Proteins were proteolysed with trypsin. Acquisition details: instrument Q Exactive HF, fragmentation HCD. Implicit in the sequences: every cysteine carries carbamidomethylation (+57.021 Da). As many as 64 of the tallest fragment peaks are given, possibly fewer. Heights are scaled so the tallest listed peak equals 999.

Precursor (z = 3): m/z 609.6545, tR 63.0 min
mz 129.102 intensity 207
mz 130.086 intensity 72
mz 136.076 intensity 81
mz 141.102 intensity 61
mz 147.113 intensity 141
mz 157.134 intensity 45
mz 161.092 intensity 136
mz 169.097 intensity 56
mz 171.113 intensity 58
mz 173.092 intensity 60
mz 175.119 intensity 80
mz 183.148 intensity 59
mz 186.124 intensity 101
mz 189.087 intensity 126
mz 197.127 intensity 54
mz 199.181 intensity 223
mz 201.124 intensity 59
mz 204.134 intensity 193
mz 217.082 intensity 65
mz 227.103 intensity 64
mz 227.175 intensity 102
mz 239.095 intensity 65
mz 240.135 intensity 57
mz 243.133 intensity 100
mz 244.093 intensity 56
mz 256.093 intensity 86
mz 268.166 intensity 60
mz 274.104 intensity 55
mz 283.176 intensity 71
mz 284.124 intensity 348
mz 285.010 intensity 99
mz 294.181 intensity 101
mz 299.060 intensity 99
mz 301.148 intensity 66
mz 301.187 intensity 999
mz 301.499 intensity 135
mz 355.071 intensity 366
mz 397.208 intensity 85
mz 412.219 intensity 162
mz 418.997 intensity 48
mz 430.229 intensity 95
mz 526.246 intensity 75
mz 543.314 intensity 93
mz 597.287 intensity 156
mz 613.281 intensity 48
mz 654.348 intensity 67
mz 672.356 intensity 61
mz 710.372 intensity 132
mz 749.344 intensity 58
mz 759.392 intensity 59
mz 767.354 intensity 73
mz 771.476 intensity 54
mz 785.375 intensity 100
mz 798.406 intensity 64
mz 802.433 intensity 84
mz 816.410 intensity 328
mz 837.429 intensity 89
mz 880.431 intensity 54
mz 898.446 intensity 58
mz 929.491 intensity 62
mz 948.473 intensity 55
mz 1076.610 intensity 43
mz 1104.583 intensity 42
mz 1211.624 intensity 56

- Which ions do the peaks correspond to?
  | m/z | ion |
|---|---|
| 147.11 | y1 +K |
| 204.13 | y2 +G |
| 301.19 | y3 +P |
| 430.23 | y4 +E |
| 543.31 | y5 +I |
| 672.36 | y6 +E |
| 759.39 | y7 +S |
| 816.41 | y8 +G |
| 929.49 | y9 +L |
| 189.09 | b2 +TS |
| 898.45 | b9 |
| 129.10 | y1-H2O |
| 130.09 | y1-NH3 |
| 186.12 | y2-H2O |
| 283.18 | y3-H2O |
| 412.22 | y4-H2O |
| 654.35 | y6-H2O |
| 798.41 | y8-H2O |
| 767.35 | b8-H2O |
| 161.09 | a2 |
| 141.10 | int. PA-CO |
| 169.10 | int. PA |
| 171.11 | int. LG |
| 199.18 | int. LL-CO |
| 217.08 | int. SE |
| 227.10 | int. EP |
| 227.18 | int. LL |
| 243.13 | int. LE |
| 256.09 | int. GSE-H2O |
| 274.10 | int. GSE |
| 284.12 | int. PAD |
| 397.21 | int. PADL |
| 597.29 | int. PADLEA |

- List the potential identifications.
  1. TSPADLEALLGSEIEPGK	very strong, 99%

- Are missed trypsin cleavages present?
  Zero missed sites.

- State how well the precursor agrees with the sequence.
  The theoretical m/z is 609.6509, which gives an error of +5.9 ppm.

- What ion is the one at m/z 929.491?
  The peak at m/z 929.491 is y9: the last 9 residues (LGSEIEPGK), charge 1+.

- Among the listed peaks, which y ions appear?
  y1, y2, y3, y4, y5, y6, y7, y8 and y9.